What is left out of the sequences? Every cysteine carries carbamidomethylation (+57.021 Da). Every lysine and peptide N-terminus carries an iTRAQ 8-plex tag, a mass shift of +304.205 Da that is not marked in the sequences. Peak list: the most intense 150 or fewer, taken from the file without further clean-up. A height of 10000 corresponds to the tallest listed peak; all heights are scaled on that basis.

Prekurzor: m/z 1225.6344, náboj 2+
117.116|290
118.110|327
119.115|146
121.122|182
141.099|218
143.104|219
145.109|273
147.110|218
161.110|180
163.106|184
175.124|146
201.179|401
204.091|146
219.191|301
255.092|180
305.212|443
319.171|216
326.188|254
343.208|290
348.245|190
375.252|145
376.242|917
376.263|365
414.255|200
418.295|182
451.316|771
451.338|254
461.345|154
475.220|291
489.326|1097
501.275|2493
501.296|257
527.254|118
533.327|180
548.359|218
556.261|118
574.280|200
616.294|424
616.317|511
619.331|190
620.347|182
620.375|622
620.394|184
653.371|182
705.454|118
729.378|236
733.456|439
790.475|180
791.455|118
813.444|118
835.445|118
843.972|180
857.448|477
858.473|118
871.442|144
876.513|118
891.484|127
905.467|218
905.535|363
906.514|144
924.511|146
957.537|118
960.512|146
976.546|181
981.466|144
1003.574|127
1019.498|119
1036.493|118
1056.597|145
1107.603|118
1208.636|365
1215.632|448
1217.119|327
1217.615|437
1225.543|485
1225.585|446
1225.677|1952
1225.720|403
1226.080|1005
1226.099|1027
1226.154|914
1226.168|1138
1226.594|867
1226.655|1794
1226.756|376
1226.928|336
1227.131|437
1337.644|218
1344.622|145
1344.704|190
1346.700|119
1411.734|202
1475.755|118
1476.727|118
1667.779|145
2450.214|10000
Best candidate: AIMIGDAMETGTVQINSAPAR
Assignment confidence: probable, 90%
Other possibilities: none close
Chemical formula: C96[13C]7H176N29[15N]O34S2
Intensity explained: 21%
Cleavages seen: 10 of 20
Observed mass: 2449.254 Da
Order not fixed by the main ion series: D6-A7, E9-G11, T12-N16, S17-A18, P19-R21
Identified fragments: reporter = 117.116; reporter = 118.110; reporter = 119.115; reporter = 121.122; whole tag = 305.212; y3-NH3 = 326.188; y3 = 343.208; b1 = 376.242; a2 = 461.345; b2 = 489.326; y5 = 501.275; b3 = 620.375; b4 = 733.456; b5 = 790.475; b7 = 976.546; y19 2+ = 981.466; y10 = 1056.597; b8 = 1107.603; prec-NH3 2+ = 1217.119; prec-NH3 2+ isotope = 1217.615

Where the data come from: The sample derives from Arachis hypogaea. Sample details: run type: fraction series; material: shell; extract: high-pH reversed-phase peptide fraction; itraq channels: mixed treatment conditions. Protease used: trypsin. Source instrument: TripleTOF 5600.